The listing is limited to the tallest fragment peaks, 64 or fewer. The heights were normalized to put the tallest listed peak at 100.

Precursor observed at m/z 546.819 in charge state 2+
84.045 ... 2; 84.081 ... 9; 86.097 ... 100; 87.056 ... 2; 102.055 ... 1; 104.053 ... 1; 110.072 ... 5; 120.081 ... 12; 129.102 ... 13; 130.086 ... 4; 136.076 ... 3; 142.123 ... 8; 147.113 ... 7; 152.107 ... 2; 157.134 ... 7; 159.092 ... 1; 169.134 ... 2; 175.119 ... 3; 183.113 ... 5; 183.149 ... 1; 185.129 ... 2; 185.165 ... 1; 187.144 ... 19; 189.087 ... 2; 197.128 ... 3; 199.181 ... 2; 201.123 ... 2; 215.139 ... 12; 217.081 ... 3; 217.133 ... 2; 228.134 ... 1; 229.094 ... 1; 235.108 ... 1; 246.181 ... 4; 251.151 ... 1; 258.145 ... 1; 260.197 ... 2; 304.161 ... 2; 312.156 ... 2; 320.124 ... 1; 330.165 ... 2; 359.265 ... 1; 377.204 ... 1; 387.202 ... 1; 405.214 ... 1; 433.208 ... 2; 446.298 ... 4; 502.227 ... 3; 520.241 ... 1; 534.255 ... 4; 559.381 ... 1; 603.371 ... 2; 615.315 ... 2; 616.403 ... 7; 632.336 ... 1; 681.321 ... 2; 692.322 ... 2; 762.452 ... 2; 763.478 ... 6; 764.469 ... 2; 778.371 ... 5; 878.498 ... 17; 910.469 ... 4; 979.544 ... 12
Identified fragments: 147.113 = y1 +K; 246.181 = y2 +V; 359.265 = y3 +I; 446.298 = y4 +S; 559.381 = y5 +L; 616.403 = y6 +G; 763.478 = y7 +F; 878.498 = y8 +D; 979.544 = y9 +T; 215.139 = b2 +IT; 330.165 = b3 +D; 534.255 = b5 +FG; 129.102 = y1-H2O; 130.086 = y1-NH3; 197.128 = b2-H2O; 312.156 = b3-H2O; 187.144 = a2; 183.113 = internal LS-H2O; 189.087 = internal TD-CO; 201.123 = internal LS; 217.081 = internal TD; 258.145 = internal GLS; 320.124 = internal DFG; 405.214 = internal FGLS; 433.208 = internal DFGL; 84.081 = imm. K-NH3; 86.097 = imm. L/I; 120.081 = imm. F
Best hit: ITDFGLSIVK (very strong)
Chemical formula: C51H85N11O15; Calculated mass: 1091.6227 Da; Bond coverage: 9 of 9; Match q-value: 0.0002; Source protein: non-specific serine/threonine protein kinase (NEMVEDRAFT_v1g106290, A7S6E0); Position in protein: 170-179; Precursor neutral mass: 1091.623 Da; Order taken from the database: none

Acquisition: Species: Nematostella vectensis. The protease used was trypsin. What were the spectra measured on? Q Exactive. These are deconvoluted peaks, so an ion of higher charge, the precursor included, can appear at its 1+ m/z.